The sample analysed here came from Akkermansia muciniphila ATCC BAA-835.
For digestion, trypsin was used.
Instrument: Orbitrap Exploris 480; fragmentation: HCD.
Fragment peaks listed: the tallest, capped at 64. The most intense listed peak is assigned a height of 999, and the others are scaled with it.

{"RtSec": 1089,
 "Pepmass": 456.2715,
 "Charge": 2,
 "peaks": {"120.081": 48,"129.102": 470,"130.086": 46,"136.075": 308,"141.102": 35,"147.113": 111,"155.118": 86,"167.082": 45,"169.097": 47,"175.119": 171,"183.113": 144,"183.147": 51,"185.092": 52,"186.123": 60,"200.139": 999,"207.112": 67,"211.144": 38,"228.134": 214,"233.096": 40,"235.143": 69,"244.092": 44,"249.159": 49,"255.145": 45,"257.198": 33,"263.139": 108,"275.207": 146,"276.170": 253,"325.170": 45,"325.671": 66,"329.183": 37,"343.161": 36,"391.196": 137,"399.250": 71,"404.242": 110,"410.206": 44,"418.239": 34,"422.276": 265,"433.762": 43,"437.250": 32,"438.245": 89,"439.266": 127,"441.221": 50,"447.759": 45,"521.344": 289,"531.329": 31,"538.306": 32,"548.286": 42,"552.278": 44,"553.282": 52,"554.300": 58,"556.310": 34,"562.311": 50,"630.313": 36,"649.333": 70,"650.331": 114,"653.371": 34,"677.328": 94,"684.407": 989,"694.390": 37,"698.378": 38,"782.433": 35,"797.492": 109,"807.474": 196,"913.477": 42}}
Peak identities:
147.113,y(1) +K
275.207,y(2) +K
422.276,y(3) +F
521.344,y(4) +V
684.407,y(5) +Y
797.492,y(6) +L
399.250,y(6)^2
228.134,b(2) +NL
391.196,b(3) +Y
129.102,y(1)-18
130.086,y(1)-17
257.198,y(2)-18
200.139,a(2)
447.759,parent-17^2
235.143,internal YV-28
263.139,internal YV
276.170,internal FK
410.206,internal YVF
538.306,internal YVFK
120.081,imm(F)
136.075,imm(Y)
Putative IDs: {"NLYVFKK": "99%"}
PTMs: none
Error: +0.9 ppm
Intensity explained: 64%
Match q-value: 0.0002
Residues the ladder does not order: none